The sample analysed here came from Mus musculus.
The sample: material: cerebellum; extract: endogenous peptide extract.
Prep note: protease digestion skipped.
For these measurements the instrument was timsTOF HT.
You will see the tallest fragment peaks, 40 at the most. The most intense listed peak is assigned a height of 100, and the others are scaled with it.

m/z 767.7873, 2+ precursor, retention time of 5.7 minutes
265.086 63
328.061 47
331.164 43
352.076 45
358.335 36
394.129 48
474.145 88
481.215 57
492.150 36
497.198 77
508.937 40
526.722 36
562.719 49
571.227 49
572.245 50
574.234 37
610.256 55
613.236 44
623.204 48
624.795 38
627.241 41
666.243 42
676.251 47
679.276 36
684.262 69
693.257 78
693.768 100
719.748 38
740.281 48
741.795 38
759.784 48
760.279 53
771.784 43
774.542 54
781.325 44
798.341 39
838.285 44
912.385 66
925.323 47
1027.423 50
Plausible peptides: {"SHQQESTNNDEDM": 0.99}
Calculated mass: 1533.5638 Da | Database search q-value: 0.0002 | Protein match: Proenkephalin-A (Penk, P22005) | Position in protein: 171-183 | Species: Mus musculus | Measured neutral mass: 1533.560 Da | Residues whose order the peaks leave open: S1-Q4, N9-D10
Peaks accounted for:
- 265.086: y2
- 394.129: y3
- 623.204: y5
- 838.285: y7
- 925.323: y8
- 481.215: b4
- 610.256: b5
- 798.341: b7
- 912.385: b8
- 571.227: b10^2
- 693.257: b12^2
- 679.276: b6-H2O
- 781.325: b7-NH3
- 562.719: b10-NH3^2
- 627.241: b11-NH3^2
- 684.262: b12-H2O^2
- 474.145: int. NDED